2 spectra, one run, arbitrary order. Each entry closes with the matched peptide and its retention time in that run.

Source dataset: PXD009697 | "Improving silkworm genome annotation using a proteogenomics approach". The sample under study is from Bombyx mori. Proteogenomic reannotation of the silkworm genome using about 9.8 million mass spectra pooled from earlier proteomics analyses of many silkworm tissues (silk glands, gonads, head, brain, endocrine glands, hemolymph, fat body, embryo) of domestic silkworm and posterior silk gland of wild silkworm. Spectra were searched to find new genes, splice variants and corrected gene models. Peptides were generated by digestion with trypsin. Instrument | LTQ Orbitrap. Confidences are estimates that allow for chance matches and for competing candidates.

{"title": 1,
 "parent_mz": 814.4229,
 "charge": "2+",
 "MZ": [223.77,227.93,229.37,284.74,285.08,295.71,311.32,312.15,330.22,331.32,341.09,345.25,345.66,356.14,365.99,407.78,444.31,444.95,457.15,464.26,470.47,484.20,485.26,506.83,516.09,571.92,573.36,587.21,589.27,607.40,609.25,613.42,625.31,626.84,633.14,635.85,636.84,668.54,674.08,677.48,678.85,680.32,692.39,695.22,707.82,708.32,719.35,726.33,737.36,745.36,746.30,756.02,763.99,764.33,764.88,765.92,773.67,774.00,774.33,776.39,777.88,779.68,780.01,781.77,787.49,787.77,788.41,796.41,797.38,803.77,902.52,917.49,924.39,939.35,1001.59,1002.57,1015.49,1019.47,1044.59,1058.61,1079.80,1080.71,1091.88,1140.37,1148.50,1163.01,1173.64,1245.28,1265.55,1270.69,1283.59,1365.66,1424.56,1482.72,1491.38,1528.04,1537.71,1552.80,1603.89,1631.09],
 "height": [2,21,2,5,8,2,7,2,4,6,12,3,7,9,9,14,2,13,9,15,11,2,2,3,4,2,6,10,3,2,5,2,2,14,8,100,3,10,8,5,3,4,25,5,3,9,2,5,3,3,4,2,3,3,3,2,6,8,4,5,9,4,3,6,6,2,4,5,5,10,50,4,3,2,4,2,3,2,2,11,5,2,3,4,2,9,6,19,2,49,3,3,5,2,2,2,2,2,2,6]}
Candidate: EDLPDGVDTLEVVVK (99%)
Explained peaks: 345.25 -> y(3)+, 444.31 -> y(4)+, 573.36 -> y(5)+, 609.25 -> b(6)-H2O+, 626.84 -> y(12)-H2O++, 635.85 -> y(12)++, 692.39 -> y(13)++, 708.32 -> b(7)-H2O+, 726.33 -> b(7)+, 787.49 -> y(7)+, 902.52 -> y(8)+, 924.39 -> b(9)-H2O+, 1001.59 -> y(9)+, 1058.61 -> y(10)+, 1173.64 -> y(11)+, 1270.69 -> y(12)+, 1283.59 -> b(12)+
Elution time: 42.3 minutes

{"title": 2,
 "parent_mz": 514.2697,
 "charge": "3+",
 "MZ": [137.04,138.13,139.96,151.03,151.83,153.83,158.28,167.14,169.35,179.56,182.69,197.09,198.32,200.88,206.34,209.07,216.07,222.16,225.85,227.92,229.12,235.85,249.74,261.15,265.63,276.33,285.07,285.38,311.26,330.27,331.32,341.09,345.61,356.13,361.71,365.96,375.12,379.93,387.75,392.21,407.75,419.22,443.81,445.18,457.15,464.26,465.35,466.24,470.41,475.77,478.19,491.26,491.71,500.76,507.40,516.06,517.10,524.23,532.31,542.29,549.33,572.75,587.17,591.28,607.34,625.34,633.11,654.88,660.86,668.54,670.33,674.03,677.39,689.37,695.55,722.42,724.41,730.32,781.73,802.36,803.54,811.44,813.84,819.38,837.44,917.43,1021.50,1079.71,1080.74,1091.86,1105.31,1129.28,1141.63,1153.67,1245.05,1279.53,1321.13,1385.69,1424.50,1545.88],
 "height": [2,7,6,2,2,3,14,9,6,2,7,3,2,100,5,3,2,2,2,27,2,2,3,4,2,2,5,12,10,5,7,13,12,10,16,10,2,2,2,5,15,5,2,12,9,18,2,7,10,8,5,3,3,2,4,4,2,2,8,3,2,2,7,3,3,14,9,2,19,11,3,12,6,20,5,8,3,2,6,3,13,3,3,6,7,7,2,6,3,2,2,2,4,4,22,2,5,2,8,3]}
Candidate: YGAGEILDPLHIDK (99%)
Explained peaks: 361.71 -> y(6)++, 419.22 -> y(7)++, 475.77 -> y(8)++, 478.19 -> b(5)+, 532.31 -> y(9)++, 591.28 -> b(6)+, 625.34 -> y(11)++, 660.86 -> y(12)++, 689.37 -> y(13)++, 722.42 -> y(6)+, 819.38 -> b(8)+, 837.44 -> y(7)+
Elution time: 45.5 minutes